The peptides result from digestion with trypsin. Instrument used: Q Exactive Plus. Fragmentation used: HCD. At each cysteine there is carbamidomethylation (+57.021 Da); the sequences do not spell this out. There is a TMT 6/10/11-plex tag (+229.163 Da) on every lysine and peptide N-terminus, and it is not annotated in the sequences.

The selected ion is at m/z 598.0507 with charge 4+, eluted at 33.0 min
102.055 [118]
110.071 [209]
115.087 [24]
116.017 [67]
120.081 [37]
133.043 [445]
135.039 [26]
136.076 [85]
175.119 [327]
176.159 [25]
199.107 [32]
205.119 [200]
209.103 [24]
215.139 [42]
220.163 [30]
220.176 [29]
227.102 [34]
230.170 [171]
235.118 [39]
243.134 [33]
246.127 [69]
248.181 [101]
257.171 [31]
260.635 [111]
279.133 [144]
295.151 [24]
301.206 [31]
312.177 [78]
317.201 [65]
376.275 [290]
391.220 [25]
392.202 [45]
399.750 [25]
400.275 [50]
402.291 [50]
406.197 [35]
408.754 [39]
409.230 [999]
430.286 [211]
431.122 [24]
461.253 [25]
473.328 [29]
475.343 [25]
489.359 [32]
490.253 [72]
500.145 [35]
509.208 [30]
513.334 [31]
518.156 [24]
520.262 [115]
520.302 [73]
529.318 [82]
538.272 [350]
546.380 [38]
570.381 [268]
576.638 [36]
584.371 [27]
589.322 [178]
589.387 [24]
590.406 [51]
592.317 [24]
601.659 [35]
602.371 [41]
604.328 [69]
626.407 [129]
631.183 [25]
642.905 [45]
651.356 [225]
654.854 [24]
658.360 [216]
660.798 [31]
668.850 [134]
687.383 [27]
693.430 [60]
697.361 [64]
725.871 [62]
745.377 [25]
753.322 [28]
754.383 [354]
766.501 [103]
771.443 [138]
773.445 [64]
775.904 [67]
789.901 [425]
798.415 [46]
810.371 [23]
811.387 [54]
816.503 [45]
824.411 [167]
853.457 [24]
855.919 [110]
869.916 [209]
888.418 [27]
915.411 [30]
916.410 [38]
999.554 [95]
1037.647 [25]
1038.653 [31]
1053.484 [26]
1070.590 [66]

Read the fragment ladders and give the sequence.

With a charge of 4+, the precursor at m/z 598.0507 amounts to 2388.174 Da as a neutral molecule.

The y series is read from the C-terminus and starts from water plus a proton (19.018):
y1 175.119: +156.101 = R
y2 312.177: +137.058 = H
y3 409.230: +97.053 = P
y4 538.272: +129.042 = E
y5 651.356: +113.084 = L/I
y6 811.387: +160.031 = C(+57.02)
y 1053.484: +242.097 = a mass that would fit N + Q
From the final y ion to the whole peptide (MH+): 1335.70 = an unread stretch

b series, reading in from the N-terminus, initial value a proton (1.007):
b1 301.206: +300.199 = A with the terminal +229.16
b2 400.275: +99.069 = V
b3 529.318: +129.043 = E
b4 658.360: +129.042 = E
b5 771.443: +113.083 = L/I
b7 999.554: +228.111 = a mass that would fit D + L/I, or E + V, or M + P
b8 1070.590: +71.036 = A

The complement of y 1053.484 lies 266.11 from b 1070.590: a mass that would fit E + H

From these steps alone: AVEEL(228.111 Da)A(266.11 Da)(242.097 Da)CLEPHR. Each L may be isoleucine.

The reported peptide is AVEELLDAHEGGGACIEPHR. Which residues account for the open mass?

The gap of 228.111 is LD, calculated 228.111.
The gap of 266.11 is HE, calculated 266.102.
The gap of 242.097 is GGGA, calculated 242.102.
Calculated mass 2388.169 Da; observed 2388.174 Da.

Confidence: 99%
Fragment assignments:
imm E: 102.055
imm H: 110.071
imm C(cam): 133.043
y1: 175.119
internal-EP-CO: 199.107
y3++: 205.119
internal-AH: 209.103
internal-EL-CO: 215.139
internal-EP: 227.102
tag ion: 230.170
internal-PH: 235.118
internal-EL: 243.134
y4-H2O++: 260.635
y2-NH3: 295.151
b1: 301.206
y2: 312.177
y3-H2O: 391.220
y3-NH3: 392.202
b2: 400.275
y6++: 406.197
y3: 409.230
y4-H2O: 520.262
b3: 529.318
y4: 538.272
b9++: 604.328
y5: 651.356
b4: 658.360
b10++: 668.850
b11++: 697.361
b12++: 725.871
b13-H2O++: 745.377
b13++: 754.383
b5: 771.443
b14++: 789.901
y6: 811.387
b15++: 869.916
b7: 999.554
y10: 1053.484
b8: 1070.590